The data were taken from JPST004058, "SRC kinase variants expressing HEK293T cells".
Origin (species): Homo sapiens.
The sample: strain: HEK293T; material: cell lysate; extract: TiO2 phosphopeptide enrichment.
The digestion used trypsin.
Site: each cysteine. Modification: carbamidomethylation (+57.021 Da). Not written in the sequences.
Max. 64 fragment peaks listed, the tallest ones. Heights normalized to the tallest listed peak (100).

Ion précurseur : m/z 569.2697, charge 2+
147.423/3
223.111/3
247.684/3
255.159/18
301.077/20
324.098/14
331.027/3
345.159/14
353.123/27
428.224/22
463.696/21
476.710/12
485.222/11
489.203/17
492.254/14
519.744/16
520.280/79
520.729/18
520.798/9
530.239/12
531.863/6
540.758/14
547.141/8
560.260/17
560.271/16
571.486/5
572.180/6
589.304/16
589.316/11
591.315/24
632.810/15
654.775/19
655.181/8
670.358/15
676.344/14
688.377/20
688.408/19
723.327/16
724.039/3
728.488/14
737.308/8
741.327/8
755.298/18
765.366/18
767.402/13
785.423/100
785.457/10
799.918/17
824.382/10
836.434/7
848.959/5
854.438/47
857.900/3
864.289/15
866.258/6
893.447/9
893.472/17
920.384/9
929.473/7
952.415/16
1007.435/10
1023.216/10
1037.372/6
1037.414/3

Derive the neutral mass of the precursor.
1136.525 Da, which is the difference m/z − 1.00728 multiplied by 2.

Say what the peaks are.
591.315 y5 | 688.377 y6 | 785.423 y7 | 952.415 y8 | 476.710 y8^2 | 540.758 y9^2 | 353.123 b3 | 920.384 b8 | 670.358 y6-H2O | 767.402 y7-H2O | 854.438 y8-H3PO4 | 755.298 b7-H2O | 893.447 b9-H3PO4 | 520.280 p-H3PO4^2 | 560.260 p-H2O^2

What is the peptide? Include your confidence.
GKS[Phospho]PPPEFAK
Estimated confidence: very strong, 99%

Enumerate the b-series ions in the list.
b3 and b8.

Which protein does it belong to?
Importin subunit alpha-5 (KPNA1, P52294), residues 242 to 251.

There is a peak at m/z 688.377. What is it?
The peak at m/z 688.377 is assigned to y6, which represents the last 6 residues (PPEFAK), charge 1+.

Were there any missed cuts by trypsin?
Missed sites: 1, after K2.